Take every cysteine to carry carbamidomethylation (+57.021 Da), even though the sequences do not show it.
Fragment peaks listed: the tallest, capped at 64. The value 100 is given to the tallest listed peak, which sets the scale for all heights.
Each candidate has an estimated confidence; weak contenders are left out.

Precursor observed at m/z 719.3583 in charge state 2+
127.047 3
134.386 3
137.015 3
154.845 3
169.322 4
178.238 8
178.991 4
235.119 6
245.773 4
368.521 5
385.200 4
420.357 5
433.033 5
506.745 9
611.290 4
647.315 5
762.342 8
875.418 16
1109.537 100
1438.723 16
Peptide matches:
  VTQPHLDNESAAR, 90%
PTMs: none
Molecular formula: C59H96N20O22
Calculated mass: 1436.7008 Da
Precursor error: +0.9 ppm
Bond coverage: 5 of 12
Precursor neutral mass: 1436.702 Da
Fragment matches:
127.047 3 unassigned
134.386 3 unassigned
137.015 3 unassigned
154.845 3 unassigned
169.322 4 unassigned
178.238 8 unassigned
178.991 4 unassigned
235.119 6 internal PH
245.773 4 unassigned
368.521 5 unassigned
385.200 4 unassigned
420.357 5 unassigned
433.033 5 unassigned
506.745 9 y9++
611.290 4 unassigned
647.315 5 y6+
762.342 8 y7+
875.418 16 y8+
1109.537 100 y10+
1438.723 16 unassigned

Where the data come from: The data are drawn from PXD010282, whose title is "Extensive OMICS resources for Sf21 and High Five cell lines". The study covers Spodoptera frugiperda and Trichoplusia ni. Experimental condition: strain: High Five; material: cells; extract: tryptic peptides, high pH reversed-phase prefractionated; method: MaxQuant Andromeda peak list, HCD FTMS. Enzyme: trypsin. Charge deconvolution was applied to those fragments whose charge was readable.